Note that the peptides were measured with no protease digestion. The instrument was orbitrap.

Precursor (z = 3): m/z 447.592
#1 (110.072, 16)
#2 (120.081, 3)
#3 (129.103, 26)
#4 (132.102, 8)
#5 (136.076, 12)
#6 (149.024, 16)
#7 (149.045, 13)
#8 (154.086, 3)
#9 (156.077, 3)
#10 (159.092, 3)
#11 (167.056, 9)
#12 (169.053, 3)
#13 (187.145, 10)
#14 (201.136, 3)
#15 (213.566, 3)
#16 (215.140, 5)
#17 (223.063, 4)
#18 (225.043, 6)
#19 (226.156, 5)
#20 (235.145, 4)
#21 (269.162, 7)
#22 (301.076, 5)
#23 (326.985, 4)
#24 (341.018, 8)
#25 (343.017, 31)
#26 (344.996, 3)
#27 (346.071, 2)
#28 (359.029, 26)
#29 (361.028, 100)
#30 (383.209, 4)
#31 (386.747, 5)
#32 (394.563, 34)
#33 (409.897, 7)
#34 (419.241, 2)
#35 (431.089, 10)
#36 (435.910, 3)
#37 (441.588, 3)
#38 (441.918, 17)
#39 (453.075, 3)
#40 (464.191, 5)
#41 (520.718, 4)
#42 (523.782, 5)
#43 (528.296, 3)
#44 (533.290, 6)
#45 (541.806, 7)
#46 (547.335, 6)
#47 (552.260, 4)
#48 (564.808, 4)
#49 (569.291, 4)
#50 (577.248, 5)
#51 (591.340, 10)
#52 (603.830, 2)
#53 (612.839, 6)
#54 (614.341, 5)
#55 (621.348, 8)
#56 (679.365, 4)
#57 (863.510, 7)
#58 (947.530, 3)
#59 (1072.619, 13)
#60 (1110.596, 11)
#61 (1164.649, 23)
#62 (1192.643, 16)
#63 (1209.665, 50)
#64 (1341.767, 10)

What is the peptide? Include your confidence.
VYRKPKWNHL
Confidence: 99%
Competing matches: -

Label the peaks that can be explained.
1209.665 b9, 441.918 precursor-NH3^3+, 1192.643 b9-NH3, 110.072 H immonium, 1072.619 b8, 136.076 Y immonium, 621.348 y9^2+, 132.102 y1, 269.162 y2, 612.839 y9-NH3^2+, 547.335 b4, 386.747 b6^2+, 235.145 a2, 383.209 y3, 569.291 y4, 552.260 y4-NH3, 528.296 b8-NH3^2+, 159.092 W immonium, 441.588 precursor-H2O^3+, 419.241 b3

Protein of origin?
Acyl-CoA 6-desaturase (FADS2, O95864), residues 187 to 196.